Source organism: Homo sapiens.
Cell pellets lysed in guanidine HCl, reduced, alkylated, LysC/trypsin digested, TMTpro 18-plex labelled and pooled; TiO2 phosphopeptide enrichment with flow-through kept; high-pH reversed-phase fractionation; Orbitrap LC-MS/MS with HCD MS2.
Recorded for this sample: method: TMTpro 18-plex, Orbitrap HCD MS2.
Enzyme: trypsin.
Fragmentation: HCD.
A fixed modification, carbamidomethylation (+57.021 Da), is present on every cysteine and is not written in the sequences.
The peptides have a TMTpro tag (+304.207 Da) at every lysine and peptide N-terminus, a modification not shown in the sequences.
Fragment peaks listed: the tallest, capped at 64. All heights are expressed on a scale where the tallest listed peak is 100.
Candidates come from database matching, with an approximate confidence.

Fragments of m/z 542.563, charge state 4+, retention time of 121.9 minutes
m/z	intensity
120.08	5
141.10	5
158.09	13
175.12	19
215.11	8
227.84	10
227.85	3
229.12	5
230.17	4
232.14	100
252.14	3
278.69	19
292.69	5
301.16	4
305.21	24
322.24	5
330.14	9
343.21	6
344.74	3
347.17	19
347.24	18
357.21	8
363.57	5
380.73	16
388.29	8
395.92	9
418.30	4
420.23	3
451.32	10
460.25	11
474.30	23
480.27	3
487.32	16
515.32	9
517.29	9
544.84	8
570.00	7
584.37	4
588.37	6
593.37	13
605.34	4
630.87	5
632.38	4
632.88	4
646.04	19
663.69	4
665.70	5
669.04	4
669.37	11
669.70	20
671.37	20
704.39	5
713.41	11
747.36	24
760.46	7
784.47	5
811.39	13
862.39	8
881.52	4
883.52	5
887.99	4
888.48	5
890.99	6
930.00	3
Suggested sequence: RALDKLDGTEIN[+0.9840]GR
Chance of being right: 0.99
Also possible: nothing close
Modifications: deamidation on N12 | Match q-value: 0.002 | Species: Homo sapiens | Observed mass: 2166.223 Da | Order not shown by the fragments: R1-D4, K5-L6, G8-E10
Explained peaks: 232.14 y2, 305.21 tag ion, 747.36 y7, 474.30 b7³⁺, 347.17 y3, 646.04 b12³⁺, 175.12 y1, 380.73 b4²⁺, 158.09 y1-NH3, 460.25 y4, 330.14 y3-NH3, 515.32 b2-NH3, 215.11 y2-NH3, 862.39 y8, 570.00 b10³⁺, 760.46 b4, 588.37 b5-NH3²⁺, 704.39 y10²⁺, 229.12 int LD